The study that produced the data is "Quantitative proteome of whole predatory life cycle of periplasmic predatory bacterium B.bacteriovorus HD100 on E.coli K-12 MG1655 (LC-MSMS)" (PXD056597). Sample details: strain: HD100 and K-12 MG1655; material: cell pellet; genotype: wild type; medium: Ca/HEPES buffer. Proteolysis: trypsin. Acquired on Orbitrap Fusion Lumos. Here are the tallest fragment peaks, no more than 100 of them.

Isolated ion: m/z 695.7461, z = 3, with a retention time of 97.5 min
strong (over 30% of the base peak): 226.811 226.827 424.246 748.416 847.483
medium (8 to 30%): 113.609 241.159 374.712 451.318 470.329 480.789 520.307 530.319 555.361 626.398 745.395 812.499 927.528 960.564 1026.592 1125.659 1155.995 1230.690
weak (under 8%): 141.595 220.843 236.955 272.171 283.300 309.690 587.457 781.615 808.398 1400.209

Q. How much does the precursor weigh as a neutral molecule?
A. 2084.216 Da, calculated as (m/z − 1.00728) × 3.

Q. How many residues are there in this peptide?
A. Peptide length = 18 residues.

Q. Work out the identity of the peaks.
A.
* 272.17 = y2 +PR
* 555.36 = y5 +ALV
* 626.40 = y6 +A
* 812.50 = y8 +SV
* 927.53 = y9 +D
* 1026.59 = y10 +V
* 1125.66 = y11 +V
* 520.31 = b3 +[+304.2071]-SGA
* 748.42 = b5 +ID
* 847.48 = b6 +V
* 960.56 = b7 +L

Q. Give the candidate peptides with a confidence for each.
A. [+304.2071]-SGAIDVLVVDSVAALVPR
Posterior probability: 0.99